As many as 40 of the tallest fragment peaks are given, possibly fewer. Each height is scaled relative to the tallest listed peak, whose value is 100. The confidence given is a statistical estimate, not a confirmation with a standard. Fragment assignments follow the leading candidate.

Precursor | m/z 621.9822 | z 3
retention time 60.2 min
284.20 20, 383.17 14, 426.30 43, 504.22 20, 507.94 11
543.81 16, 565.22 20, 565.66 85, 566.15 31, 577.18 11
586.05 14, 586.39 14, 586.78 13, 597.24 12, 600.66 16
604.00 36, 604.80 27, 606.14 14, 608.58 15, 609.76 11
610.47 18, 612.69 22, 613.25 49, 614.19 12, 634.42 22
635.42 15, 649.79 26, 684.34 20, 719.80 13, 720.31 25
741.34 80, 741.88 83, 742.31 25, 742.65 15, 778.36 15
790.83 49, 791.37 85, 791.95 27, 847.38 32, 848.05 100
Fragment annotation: 504.22 is y4, 577.18 is y10^2+, 634.42 is y11^2+ +D, 741.34 is y13^2+ +DV, 790.83 is y14^2+ +V, 847.38 is y15^2+ +L, 565.66 is y15^3+, 284.20 is b3 +GLL, 383.17 is b4 +V
Assignment: GLLVDVDGFNKAMEEAR [90%]
Mods: none
Theoretical neutral mass: 1862.9196 Da
Precursor error: +2.7 ppm
Neutral mass: 1862.925 Da

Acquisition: Source organism: Arabidopsis thaliana. Conditions of this sample: strain: Col-0; material: seedlings; time: 12 days growth; extract: Strep-Tactin affinity purification of TST-AGO1 complexes. The proteins were cleaved with trypsin. The mass spectrometer used was Orbitrap Fusion, with CID as the fragmentation method. Expect fragment mass errors of up to 0.5 m/z.